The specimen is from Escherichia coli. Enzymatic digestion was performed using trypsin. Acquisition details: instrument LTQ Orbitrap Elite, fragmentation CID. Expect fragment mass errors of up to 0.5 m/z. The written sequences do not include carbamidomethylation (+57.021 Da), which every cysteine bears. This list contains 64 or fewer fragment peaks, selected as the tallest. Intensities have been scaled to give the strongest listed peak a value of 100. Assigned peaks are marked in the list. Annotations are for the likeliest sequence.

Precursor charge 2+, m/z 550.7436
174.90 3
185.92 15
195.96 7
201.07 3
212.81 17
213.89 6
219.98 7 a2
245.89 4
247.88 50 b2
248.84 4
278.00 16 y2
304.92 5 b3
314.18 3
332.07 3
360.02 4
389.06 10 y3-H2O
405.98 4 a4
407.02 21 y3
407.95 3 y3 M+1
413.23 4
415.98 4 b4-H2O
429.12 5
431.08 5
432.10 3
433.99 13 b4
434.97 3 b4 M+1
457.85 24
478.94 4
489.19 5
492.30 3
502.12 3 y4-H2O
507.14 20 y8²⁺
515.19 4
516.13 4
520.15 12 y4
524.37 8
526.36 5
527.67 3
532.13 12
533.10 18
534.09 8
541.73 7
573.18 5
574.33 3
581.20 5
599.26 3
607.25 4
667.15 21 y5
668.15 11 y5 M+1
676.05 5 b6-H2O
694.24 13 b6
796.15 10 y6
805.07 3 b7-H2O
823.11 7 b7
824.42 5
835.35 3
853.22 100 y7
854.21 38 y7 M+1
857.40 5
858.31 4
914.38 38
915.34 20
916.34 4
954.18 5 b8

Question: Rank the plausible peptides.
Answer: SCGEFIEMK
How sure: 99%

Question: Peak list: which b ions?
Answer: b2, b3, b4, b6, b7 and b8.

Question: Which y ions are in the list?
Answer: y2, y3, y4, y5, y6, y7 and y8.

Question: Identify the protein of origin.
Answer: Uncharacterized protein YfgJ (yfgJ, P76575), residues 23 to 31.